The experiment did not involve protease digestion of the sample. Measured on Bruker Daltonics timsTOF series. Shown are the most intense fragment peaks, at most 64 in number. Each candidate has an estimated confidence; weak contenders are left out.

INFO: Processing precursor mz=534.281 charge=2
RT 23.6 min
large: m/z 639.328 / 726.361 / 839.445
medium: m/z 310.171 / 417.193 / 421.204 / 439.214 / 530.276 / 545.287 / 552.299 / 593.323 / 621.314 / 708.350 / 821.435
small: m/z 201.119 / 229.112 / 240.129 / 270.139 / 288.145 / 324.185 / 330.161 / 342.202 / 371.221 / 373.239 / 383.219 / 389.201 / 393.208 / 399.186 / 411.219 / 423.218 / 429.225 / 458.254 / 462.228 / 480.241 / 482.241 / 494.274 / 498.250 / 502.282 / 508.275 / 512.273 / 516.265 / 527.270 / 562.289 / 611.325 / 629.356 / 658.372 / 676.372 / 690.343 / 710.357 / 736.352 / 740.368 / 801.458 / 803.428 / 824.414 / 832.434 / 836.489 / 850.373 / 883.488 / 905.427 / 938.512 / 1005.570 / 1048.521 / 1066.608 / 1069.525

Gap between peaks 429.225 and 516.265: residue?
The gap comes to 87.040. The residue that fits is serine (S), residue mass 87.032.

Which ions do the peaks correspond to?
- 310.17: y2+ +KY
- 439.21: y3+ +E
- 552.30: y4+ +L
- 639.33: y5+ +S
- 726.36: y6+ +S
- 839.45: y7+ +I
- 938.51: y8+ +V
- 229.11: b2+ +EV
- 342.20: b3+ +I
- 429.23: b4+ +S
- 516.27: b5+ +S
- 629.36: b6+ +L
- 421.20: y3-H2O+
- 621.31: y5-H2O+
- 708.35: y6-H2O+
- 821.44: y7-H2O+
- 324.19: b3-H2O+
- 411.22: b4-H2O+
- 498.25: b5-H2O+
- 611.33: b6-H2O+
- 740.37: b7-H2O+
- 201.12: a2+
- 330.16: int(SLE)
- 371.22: int(LEK)
- 417.19: int(SSLE)
- 458.25: int(SLEK)

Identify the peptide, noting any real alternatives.
EVISSLEKY, 99%